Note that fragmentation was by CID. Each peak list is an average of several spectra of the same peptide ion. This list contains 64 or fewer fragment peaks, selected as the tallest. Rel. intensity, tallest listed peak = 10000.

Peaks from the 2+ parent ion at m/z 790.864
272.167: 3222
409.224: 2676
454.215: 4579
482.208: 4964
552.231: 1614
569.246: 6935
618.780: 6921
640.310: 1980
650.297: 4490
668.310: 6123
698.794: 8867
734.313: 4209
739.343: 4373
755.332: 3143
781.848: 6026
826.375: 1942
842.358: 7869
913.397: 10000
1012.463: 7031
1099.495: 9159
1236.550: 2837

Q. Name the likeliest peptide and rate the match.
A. LAC[+57.0215]HSVASWC[+57.0215]HPR (confidence 0.99)

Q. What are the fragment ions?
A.
* 272.167 = y2
* 409.224 = y3
* 755.332 = y5
* 842.358 = y6
* 913.397 = y7
* 1099.495 = y9
* 1236.550 = y10
* 618.780 = y10^2
* 698.794 = y11^2
* 734.313 = y12^2
* 482.208 = b4
* 569.246 = b5
* 668.310 = b6
* 739.343 = b7
* 826.375 = b8
* 1012.463 = b9
* 552.231 = y4-17
* 650.297 = b6-18
* 454.215 = a4
* 640.310 = a6
* 781.848 = precursor-18^2

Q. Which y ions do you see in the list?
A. y2, y3, y5, y6, y7, y9, y10, y11 and y12.